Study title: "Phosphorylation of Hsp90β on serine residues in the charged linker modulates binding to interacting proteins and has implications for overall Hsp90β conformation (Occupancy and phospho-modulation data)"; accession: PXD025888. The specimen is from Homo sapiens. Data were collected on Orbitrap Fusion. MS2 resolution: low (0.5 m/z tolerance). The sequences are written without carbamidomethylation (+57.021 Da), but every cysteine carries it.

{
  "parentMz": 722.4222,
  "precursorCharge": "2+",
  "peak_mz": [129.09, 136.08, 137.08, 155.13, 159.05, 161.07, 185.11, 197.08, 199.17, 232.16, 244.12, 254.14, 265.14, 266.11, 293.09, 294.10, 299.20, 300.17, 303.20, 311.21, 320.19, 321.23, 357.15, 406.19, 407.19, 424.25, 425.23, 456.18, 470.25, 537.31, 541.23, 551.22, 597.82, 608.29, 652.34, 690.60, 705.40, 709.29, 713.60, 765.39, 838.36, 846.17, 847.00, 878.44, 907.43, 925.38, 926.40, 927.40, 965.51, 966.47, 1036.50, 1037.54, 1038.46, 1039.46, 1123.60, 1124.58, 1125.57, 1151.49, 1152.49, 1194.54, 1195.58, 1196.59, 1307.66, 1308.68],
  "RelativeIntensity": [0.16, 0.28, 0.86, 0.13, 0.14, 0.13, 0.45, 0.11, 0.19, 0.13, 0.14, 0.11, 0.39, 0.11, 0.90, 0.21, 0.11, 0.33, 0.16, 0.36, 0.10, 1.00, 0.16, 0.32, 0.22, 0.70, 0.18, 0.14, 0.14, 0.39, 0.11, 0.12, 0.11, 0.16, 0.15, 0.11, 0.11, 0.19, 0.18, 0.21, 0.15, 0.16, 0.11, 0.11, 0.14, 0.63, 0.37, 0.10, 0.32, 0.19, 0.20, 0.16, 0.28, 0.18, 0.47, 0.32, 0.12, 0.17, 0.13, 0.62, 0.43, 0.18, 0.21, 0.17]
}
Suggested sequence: K[+8.0142]LASASLLDTDK[+8.0142]R[+10.0083]
Match confidence: 99%
PTMs: a heavy SILAC label on K1, a heavy SILAC label on K12 and a heavy SILAC label on R13 | Neutral mass: 1442.830 Da | Order taken from the database: T10-K12
Annotation: 185.11 = y1, 232.16 = b2-H2O, 293.09 = a3, 303.20 = b3-H2O or y2-H2O, 321.23 = y2 or b3, 537.31 = y4, 597.82 = y11²⁺, 652.34 = y5, 713.60 = precursor-H2O²⁺, 765.39 = y6, 878.44 = y7, 907.43 = b9, 965.51 = y8, 966.47 = y8 13C, 1036.50 = y9, 1037.54 = y9 13C, 1123.60 = y10, 1124.58 = y10 13C, 1194.54 = y11, 1195.58 = y11 13C, 1307.66 = y12, 1308.68 = y12 13C